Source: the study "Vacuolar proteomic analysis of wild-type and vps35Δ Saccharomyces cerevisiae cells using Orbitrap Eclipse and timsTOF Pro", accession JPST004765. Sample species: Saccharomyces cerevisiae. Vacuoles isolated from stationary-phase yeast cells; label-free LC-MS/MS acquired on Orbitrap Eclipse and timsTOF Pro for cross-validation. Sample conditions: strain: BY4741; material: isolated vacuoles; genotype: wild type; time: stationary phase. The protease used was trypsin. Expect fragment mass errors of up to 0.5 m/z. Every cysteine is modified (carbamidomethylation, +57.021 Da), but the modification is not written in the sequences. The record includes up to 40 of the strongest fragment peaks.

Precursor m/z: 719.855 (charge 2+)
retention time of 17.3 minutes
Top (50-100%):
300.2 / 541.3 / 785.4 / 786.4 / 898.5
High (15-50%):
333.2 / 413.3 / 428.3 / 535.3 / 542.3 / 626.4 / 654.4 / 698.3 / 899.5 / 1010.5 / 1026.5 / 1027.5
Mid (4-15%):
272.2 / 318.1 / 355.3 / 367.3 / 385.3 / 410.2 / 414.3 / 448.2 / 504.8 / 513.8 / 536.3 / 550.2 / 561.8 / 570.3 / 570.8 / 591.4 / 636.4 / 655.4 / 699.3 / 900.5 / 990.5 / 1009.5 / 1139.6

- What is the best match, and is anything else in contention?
  1) ADILQLSYSDDAK 0.99

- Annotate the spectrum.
  333.2: y3 +DAK, 448.2: y4 +D, 535.3: y5 +S, 698.3: y6 +Y, 785.4: y7 +S, 898.5: y8 +L, 1026.5: y9 +Q, 513.8: y9 2+, 1139.6: y10 +L, 570.3: y10 2+, 300.2: b3 +ADI, 413.3: b4 +L, 541.3: b5 +Q, 654.4: b6 +L, 1009.5: y9-NH3, 504.8: y9-H2O 2+, 636.4: b6-H2O, 272.2: a3, 385.3: a4, 626.4: a6, 414.3: b4 isotope, 536.3: y5 isotope, 542.3: b5 isotope, 655.4: b6 isotope, 699.3: y6 isotope, 786.4: y7 isotope, 899.5: y8 isotope